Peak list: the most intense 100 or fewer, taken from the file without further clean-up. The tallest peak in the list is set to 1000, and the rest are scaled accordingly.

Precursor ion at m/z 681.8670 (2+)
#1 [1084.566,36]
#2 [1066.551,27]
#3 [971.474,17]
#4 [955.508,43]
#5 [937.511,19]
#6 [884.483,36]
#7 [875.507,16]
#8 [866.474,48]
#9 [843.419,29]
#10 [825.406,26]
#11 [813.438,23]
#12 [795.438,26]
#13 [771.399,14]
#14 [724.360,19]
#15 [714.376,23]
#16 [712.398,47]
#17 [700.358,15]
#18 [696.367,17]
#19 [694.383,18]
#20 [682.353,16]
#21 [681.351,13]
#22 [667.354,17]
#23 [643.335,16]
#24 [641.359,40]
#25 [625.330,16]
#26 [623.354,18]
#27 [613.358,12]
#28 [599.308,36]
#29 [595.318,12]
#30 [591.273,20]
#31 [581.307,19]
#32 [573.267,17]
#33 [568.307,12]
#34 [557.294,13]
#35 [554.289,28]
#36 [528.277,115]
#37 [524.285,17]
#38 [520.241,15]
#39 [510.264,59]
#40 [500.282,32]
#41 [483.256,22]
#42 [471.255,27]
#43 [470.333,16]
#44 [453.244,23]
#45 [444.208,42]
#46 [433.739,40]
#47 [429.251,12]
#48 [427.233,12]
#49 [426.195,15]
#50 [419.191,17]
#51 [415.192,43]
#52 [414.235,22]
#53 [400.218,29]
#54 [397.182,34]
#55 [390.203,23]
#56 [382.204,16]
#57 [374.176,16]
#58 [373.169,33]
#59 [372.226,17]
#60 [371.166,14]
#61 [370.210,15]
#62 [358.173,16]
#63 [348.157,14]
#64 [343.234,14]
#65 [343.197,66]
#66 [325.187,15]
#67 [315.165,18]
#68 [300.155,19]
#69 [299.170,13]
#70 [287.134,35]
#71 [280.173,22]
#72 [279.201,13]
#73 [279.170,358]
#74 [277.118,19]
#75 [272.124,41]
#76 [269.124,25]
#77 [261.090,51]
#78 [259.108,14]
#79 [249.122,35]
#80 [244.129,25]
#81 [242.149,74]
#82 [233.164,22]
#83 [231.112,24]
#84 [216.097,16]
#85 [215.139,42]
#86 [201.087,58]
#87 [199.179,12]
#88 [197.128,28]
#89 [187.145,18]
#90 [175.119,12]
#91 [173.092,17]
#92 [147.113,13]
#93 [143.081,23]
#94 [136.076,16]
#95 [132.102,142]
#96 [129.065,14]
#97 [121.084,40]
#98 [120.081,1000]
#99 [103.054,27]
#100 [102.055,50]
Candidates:
1) GAITGGAIATAAEFL (99%)
Elemental formula: C61H99N15O20; Explained intensity: 72%; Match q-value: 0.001; From protein: Uncharacterized protein (AXG93_2587s1170, A0A176WSZ5); Position in protein: 129-143; Precursor neutral mass: 1361.719 Da; Order taken from the database: G1-A2, G6-A7, A12-E13
Peak labels: imm. E (102.055) | imm. F (120.081) | imm. F 13C (121.084) | b(2) (129.065) | y(1) (132.102) | AA internal (143.081) | AT internal (173.092) | IT-CO internal (187.145) | IT-H2O internal (197.128) | AE internal (201.087) | IT internal (215.139) | TGG internal (216.097) | b(3) (242.149) | ATA internal (244.129) | EF-CO internal (249.122) | EF-H2O internal (259.108) | AAE internal (272.124) | EF internal (277.118) | y(2) (279.170) | y(2) 13C (280.173) | TGGA internal (287.134) | GGAI internal (299.170) | ATAA internal (315.165) | b(4)-H2O (325.187) | b(4) (343.197) | AEF internal (348.157) | a(5) (372.226) | TAAE internal (373.169) | TAAE internal 13C (374.176) | b(5)-H2O (382.204) | y(3)-H2O (390.203) | b(5) (400.218) | AAEF internal (419.191) | a(7) (500.282) | b(7)-H2O (510.264) | b(7) (528.277) | b(8)-H2O (623.354) | b(8) (641.359) | b(9)-H2O (694.383) | b(9) (712.398) | b(10)-H2O (795.438) | b(10) (813.438) | b(11)-H2O (866.474) | b(11) (884.483) | b(12)-H2O (937.511) | b(13)-H2O (1066.551) | b(13) (1084.566)

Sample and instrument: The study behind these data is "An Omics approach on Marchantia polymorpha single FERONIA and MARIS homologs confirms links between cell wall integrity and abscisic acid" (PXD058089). Organism of origin: Marchantia polymorpha. Sample details: run type: fraction series; material: thallus with rhizoids; pooled conditions: Tak-1, Tak-2, Mpfer-1, Mpmri-1; extract: strong cation exchange fractionation; fraction: SCX fraction 6. Digestion: trypsin. MS instrument: Q Exactive Plus | fragmentation: HCD.